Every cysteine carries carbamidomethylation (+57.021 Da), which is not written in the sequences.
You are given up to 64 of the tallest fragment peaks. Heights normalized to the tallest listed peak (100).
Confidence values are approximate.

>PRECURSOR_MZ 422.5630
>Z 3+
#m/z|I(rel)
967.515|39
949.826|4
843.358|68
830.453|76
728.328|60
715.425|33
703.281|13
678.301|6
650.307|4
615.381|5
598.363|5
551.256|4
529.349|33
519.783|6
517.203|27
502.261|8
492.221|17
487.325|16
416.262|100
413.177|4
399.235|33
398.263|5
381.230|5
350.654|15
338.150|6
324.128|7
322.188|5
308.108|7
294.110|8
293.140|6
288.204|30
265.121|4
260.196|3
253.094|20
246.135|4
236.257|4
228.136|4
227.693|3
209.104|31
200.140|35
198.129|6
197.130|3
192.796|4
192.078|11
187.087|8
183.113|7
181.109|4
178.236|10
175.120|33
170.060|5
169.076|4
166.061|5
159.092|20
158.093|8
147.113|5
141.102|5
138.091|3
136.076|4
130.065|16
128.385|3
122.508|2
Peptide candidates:
  NLAHDWLQLR (prob. 99%)
Chemical formula: C57H88N18O15 | Theoretical neutral mass: 1264.6677 Da | Organism: Trichoplusia ni | Observed mass: 1264.667 Da
Peak annotations: {"158.093": "y1-NH3", "159.092": "immonium W", "175.120": "y1", "181.109": "int(AH-CO)", "200.140": "a2", "209.104": "int(AH)", "228.136": "b2", "253.094": "int(HD)", "288.204": "y2", "322.188": "int(LAH)", "399.235": "y3-NH3", "416.262": "y3", "519.783": "y8++", "529.349": "y4", "551.256": "b5", "715.425": "y5", "830.453": "y6", "967.515": "y7"}

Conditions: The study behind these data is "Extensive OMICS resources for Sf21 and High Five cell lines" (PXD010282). Species listed for the study: Spodoptera frugiperda and Trichoplusia ni. The sample: strain: High Five; material: cells; extract: tryptic peptides, high pH reversed-phase prefractionated; method: MaxQuant Andromeda peak list, HCD FTMS. Protease for the digest: trypsin. Fragment peaks have been charge-reduced to 1+ wherever their charge could be determined.